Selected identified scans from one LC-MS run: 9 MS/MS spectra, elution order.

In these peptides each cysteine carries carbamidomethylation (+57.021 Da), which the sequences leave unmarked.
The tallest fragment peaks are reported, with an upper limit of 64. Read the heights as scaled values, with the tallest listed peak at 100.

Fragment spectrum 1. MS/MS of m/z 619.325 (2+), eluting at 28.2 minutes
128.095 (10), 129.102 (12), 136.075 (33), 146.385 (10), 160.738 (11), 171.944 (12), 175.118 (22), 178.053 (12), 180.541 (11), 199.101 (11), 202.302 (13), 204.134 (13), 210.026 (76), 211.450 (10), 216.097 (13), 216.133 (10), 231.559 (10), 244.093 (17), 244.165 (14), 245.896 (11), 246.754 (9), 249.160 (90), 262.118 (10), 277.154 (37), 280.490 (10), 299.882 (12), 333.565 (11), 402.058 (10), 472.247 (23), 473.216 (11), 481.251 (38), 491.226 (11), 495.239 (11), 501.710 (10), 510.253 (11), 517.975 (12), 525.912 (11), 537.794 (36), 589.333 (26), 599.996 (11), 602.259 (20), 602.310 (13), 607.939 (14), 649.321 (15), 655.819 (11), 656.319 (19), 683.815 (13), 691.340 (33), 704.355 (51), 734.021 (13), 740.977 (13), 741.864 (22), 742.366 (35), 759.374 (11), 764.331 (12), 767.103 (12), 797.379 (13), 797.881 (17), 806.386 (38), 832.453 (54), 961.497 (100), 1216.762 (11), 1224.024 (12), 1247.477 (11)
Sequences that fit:
1. YIEKDTALER 99%
Chemical formula: C54H88N14O19; Calculated mass: 1236.6350 Da; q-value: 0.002; Residues whose order the peaks leave open: T6-E9
Labelled peaks: 961.497: y8 | 249.160: a2 | 832.453: y7 | 704.355: y6 | 481.251: y8^2+ | 277.154: b2 | 537.794: y9^2+ | 136.075: Imm-Y | 589.333: y5 | 472.247: y8-18^2+ | 175.118: y1 | 649.321: b5

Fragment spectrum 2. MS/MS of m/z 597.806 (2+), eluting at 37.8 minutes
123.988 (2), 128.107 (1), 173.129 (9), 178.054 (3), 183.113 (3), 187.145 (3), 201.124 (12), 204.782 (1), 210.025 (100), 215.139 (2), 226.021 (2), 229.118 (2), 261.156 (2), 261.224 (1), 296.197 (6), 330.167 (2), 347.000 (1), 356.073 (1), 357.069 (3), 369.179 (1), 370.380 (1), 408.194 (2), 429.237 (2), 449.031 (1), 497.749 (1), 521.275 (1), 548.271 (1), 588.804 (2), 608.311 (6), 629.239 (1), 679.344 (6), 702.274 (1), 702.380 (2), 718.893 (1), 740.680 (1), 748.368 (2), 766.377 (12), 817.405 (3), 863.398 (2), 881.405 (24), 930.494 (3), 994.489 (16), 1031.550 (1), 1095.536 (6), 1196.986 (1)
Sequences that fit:
1. VTIDSASLM[Oxidation]NK 99%
Chemical formula: C49H87N13O19S; Calculated mass: 1193.5962 Da; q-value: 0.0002; Residues whose order the peaks leave open: N10-K11
Labelled peaks: 881.405: y8 | 994.489: y9 | 766.377: y7 | 201.124: b2 | 173.129: a2 | 608.311: y5 | 1095.536: y10 | 679.344: y6 | 296.197: b3-18 | 930.494: y9-64 | 817.405: y8-64 | 187.145: int. TI-28 | 183.113: b2-18 | 748.368: y7-18 | 863.398: y8-18 | 702.380: y7-64 | 229.118: int. ID | 588.804: p-18^2+ | 429.237: b4 | 408.194: y3 | 261.156: y2 | 330.167: int. TID | 215.139: int. TI | 521.275: y4 | 548.271: y10^2+ | 497.749: y9^2+

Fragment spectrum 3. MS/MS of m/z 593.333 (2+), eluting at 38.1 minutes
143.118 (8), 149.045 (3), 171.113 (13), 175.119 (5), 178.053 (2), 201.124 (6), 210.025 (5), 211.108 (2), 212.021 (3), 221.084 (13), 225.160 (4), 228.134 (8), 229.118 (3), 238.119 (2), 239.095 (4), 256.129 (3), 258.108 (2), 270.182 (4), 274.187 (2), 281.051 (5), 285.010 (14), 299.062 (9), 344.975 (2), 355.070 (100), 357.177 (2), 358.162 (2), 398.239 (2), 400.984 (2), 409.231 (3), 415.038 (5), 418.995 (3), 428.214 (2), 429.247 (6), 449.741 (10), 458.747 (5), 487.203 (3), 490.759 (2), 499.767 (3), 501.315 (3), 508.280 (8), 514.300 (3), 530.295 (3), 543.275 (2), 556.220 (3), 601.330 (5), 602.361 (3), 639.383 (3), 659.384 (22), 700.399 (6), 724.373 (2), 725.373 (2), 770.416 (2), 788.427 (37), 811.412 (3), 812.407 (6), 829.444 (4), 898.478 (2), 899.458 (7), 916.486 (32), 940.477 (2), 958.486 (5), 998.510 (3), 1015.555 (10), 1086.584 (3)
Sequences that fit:
1. VAVQEGTNLVR 99%
Chemical formula: C50H88N16O17; Calculated mass: 1184.6513 Da; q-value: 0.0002; Residues whose order the peaks leave open: N8-L9
Labelled peaks: 788.427: y7 | 916.486: y8 | 659.384: y6 | 171.113: b2 | 1015.555: y9 | 449.741: y8-18^2+ | 228.134: int. VQ | 508.280: y9^2+ | 143.118: a2 | 899.458: y8-17 | 458.747: y8^2+ | 175.119: y1 | 270.182: b3 | 1086.584: y10 | 499.767: y9-17^2+ | 501.315: y4 | 602.361: y5 | 357.177: int. VQE | 398.239: b4 | 428.214: int. AVQE | 274.187: y2 | 898.478: y8-18 | 770.416: y7-18 | 258.108: int. QE

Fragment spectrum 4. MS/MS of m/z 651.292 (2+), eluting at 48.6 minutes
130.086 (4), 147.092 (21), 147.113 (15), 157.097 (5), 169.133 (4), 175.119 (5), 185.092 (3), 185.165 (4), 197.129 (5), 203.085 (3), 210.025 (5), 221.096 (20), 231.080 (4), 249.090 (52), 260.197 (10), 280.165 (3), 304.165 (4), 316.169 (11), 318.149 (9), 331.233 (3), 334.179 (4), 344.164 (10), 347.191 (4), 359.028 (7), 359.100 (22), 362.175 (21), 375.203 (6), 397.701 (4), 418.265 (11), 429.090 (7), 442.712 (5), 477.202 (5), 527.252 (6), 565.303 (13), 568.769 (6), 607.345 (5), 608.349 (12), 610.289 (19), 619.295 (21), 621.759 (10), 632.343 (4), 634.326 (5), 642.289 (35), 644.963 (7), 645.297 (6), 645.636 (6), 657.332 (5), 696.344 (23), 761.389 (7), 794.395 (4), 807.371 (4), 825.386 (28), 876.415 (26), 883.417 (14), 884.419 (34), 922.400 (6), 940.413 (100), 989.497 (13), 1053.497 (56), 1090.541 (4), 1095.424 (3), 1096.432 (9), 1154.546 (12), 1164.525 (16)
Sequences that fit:
1. M[Oxidation]TIDEMM[Oxidation]SAIK 95%
Chemical formula: C52H92N12O20S3; Calculated mass: 1300.5713 Da; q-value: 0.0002; Residues whose order the peaks leave open: none
Labelled peaks: 940.413: y8 | 1053.497: y9 | 249.090: b2 | 642.289: p-18^2+ | 825.386: y7 | 876.415: y8-64 | 696.344: y6 | 362.175: b3 | 619.295: p-64^2+ | 221.096: a2 | 147.113: y1 | 989.497: y9-64 | 565.303: y5 | 1154.546: y10 | 418.265: y4 | 344.164: b3-18 | 260.197: y2 | 761.389: y7-64 | 922.400: y8-18 | 568.769: y10-18^2+ | 527.252: y9^2+ | 477.202: b4 | 632.343: y6-64 | 1090.541: y10-64 | 334.179: a3 | 231.080: b2-18 | 807.371: y7-18 | 130.086: y1-17 | 331.233: y3 | 185.092: b2-64

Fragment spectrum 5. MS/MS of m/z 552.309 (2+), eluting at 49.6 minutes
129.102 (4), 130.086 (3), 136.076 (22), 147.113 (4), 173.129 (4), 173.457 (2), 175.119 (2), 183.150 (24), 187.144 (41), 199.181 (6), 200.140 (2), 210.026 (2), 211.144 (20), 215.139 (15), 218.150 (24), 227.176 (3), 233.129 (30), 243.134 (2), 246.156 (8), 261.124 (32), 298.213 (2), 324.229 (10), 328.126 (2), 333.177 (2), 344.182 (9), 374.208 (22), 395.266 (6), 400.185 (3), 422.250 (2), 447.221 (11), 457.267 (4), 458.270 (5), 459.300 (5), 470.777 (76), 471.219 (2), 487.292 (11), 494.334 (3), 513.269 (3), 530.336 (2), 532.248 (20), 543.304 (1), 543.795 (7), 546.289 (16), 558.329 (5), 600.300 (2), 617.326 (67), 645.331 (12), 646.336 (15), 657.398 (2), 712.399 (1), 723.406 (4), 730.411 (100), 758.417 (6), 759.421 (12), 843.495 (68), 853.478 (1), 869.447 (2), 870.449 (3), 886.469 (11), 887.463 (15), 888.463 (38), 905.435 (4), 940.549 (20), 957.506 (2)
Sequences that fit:
1. YPIIAVNDAK 99%
Chemical formula: C51H82N12O15; Calculated mass: 1102.6023 Da; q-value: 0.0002; Residues whose order the peaks leave open: none
Labelled peaks: 730.411: y7 | 470.777: y9^2+ | 843.495: y8 | 617.326: y6 | 261.124: b2 | 233.129: a2 | 183.150: int. PI-28 | 218.150: y2 | 136.076: Imm-Y | 374.208: b3 | 211.144: int. PI | 940.549: y9 | 546.289: y5 | 886.469: b8 | 447.221: y4 | 487.292: b4 | 324.229: int. PII | 543.795: p-17^2+ | 199.181: int. II-28 | 395.266: int. PIIA | 459.300: a4 | 558.329: b5 | 129.102: y1-18 | 147.113: y1 | 130.086: y1-17 | 400.185: int. AVND | 494.334: int. PIIAV | 227.176: int. II | 422.250: y8^2+ | 657.398: b6 | 200.140: y2-18 | 869.447: b8-17 | 530.336: a5 | 333.177: y3 | 957.506: b9 | 600.300: y6-17 | 298.213: int. IIA | 712.399: y7-18 | 543.304: p-18^2+
Probable co-eluting peptide: TIELLGNDAR/2 at m/z 551.30, with 175.119: y1 | 215.139: b2 | 246.156: y2 | 344.182: b3 | 457.267: b4 | 532.248: y5 | 645.331: y6 | 758.417: y7 | 887.463: y8

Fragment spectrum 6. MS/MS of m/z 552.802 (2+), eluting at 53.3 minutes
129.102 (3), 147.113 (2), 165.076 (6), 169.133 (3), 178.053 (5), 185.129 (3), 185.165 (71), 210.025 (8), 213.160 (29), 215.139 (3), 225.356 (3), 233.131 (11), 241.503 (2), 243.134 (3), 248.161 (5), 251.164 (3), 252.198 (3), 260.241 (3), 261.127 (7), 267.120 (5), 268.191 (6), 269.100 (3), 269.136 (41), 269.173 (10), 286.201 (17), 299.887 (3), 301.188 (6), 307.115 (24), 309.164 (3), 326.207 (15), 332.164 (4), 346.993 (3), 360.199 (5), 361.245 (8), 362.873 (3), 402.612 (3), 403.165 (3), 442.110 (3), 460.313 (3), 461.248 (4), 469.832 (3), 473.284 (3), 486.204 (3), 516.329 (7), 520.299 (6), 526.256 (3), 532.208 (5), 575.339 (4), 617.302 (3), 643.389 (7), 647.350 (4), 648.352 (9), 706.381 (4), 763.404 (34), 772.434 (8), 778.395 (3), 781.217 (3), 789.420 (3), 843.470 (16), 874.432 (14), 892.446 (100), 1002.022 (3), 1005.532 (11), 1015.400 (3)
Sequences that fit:
1. VIEGMDVITK 99%
Chemical formula: C48H85N11O16S; Calculated mass: 1103.5896 Da; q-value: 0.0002; Residues whose order the peaks leave open: none
Labelled peaks: 892.446: y8 | 185.165: a2 | 763.404: y7 | 213.160: b2 | 874.432: y8-18 | 1005.532: y9 | 361.245: y3 | 248.161: y2 | 706.381: y6 | 575.339: y5 | 129.102: y1-18 | 215.139: int. IT | 243.134: int. IE | 460.313: y4 | 403.165: int. GMDV | 147.113: y1

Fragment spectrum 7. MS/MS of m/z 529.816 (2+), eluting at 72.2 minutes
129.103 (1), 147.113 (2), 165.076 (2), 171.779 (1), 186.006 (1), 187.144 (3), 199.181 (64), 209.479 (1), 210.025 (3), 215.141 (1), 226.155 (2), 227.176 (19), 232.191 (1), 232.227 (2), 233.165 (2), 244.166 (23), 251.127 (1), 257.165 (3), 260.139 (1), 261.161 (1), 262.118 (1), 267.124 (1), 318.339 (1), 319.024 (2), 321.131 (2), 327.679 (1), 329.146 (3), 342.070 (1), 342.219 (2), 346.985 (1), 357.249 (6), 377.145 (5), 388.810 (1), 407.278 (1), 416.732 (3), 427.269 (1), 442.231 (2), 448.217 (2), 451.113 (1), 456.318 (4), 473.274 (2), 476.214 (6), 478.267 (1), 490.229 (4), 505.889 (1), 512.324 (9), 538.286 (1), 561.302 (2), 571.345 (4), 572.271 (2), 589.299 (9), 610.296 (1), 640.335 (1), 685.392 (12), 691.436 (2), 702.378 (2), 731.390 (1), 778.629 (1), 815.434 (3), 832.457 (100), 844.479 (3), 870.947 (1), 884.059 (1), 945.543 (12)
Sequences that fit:
1. IIFNDVLPK 99%
Chemical formula: C51H83N11O13; Calculated mass: 1057.6172 Da; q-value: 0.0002; Residues whose order the peaks leave open: none
Labelled peaks: 832.457: y7 | 199.181: a2 | 244.166: y2 | 227.176: b2 | 945.543: y8 | 685.392: y6 | 476.214: int. FNDV | 357.249: y3 | 377.145: int. FND | 490.229: int. IFND | 456.318: y4 | 571.345: y5 | 416.732: y7^2+ | 329.146: int. NDV | 815.434: y7-17 | 442.231: int. NDVL | 233.165: int. IF-28 | 473.274: y8^2+ | 147.113: y1 | 702.378: b6 | 226.155: y2-18 | 129.103: y1-18 | 261.161: int. IF | 262.118: int. FN

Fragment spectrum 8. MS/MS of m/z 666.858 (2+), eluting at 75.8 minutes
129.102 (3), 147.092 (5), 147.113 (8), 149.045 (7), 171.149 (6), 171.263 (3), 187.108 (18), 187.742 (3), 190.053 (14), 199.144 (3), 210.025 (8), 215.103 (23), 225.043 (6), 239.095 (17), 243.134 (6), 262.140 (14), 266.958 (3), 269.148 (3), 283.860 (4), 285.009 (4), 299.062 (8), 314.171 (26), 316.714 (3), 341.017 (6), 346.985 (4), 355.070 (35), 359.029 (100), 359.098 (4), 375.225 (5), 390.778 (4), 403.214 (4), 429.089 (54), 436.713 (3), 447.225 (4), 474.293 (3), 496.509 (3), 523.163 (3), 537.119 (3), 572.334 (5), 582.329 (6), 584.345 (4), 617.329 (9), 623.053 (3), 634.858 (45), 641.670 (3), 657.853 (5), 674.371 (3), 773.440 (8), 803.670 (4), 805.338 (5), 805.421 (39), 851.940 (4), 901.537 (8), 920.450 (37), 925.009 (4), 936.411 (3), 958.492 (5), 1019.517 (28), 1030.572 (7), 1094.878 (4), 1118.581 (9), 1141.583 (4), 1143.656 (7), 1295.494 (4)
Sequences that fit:
1. [Acetyl]-M[Oxidation]LEKVEAVLDK 90%
Chemical formula: C58H101N13O20S; Calculated mass: 1331.7007 Da; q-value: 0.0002; Residues whose order the peaks leave open: E6-A7
Labelled peaks: 634.858: p-64^2+ | 262.140: y2 | 190.053: b1 | 147.113: y1 | 773.440: y7 | 901.537: y8 | 1030.572: y9 | 1143.656: y10 | 958.492: b8 | 572.334: y10^2+ | 657.853: p-18^2+ | 375.225: y3 | 129.102: y1-18 | 474.293: y4 | 674.371: y6

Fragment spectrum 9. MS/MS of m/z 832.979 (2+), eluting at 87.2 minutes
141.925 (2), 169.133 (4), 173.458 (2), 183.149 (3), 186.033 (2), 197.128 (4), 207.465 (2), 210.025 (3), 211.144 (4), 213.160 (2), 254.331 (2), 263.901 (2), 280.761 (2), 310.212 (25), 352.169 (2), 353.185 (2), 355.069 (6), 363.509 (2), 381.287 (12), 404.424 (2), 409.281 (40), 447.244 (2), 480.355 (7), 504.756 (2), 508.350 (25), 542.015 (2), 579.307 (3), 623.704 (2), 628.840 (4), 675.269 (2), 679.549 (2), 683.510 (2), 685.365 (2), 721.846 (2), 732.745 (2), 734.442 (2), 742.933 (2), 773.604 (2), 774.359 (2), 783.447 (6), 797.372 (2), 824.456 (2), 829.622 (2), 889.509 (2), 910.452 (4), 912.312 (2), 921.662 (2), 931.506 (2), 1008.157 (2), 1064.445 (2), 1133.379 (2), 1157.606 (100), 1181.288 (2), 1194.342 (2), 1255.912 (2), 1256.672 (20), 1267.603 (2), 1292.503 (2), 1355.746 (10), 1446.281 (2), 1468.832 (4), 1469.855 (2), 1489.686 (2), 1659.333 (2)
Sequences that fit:
1. VPLVVPEVNIEDITK 90%
Chemical formula: C76H129N17O24; Calculated mass: 1663.9396 Da; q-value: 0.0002; Residues whose order the peaks leave open: P6-E7, V8-K15
Labelled peaks: 1157.606: y10 | 409.281: b4 | 508.350: b5 | 310.212: b3 | 1256.672: y11 | 381.287: a4 | 1355.746: y12 | 480.355: a5 | 783.447: y14^2+ | 1468.832: y13 | 628.840: y11^2+ | 211.144: int. PL | 197.128: b2 | 169.133: a2 | 579.307: y10^2+ | 183.149: int. PL-28 | 824.456: p-17^2+ | 213.160: int. LV | 734.442: b7 | 931.506: y8

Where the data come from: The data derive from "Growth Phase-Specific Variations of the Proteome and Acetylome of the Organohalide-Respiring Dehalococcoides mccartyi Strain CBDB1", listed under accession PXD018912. The specimen is from Dehalococcoides mccartyi CBDB1. The study examines how the proteome and the lysine acetylome of the organohalide-respiring bacterium Dehalococcoides mccartyi strain CBDB1 change across growth phases when it grows on 1,2,3-trichlorobenzene. Triplicate cultures were harvested in exponential and stationary phase. A second experiment also covered the inoculum and a control culture without electron acceptor, alongside transcript quantification of reductive dehalogenase genes. Urea lysis with freeze/thaw and sonication, DTT/IAA, trypsin digestion, C18 desalting; acetyl-lysine peptides enriched with PTMScan antibody beads; nanoLC C18 100 min gradient, Orbitrap Fusion or Q Exactive HF, HCD data-dependent acquisition. Conditions of this sample: strain: CBDB1; material: cells; medium: carbonate-buffered synthetic medium with acetate, hydrogen and 1,2,3-trichlorobenzene. The protease here was trypsin.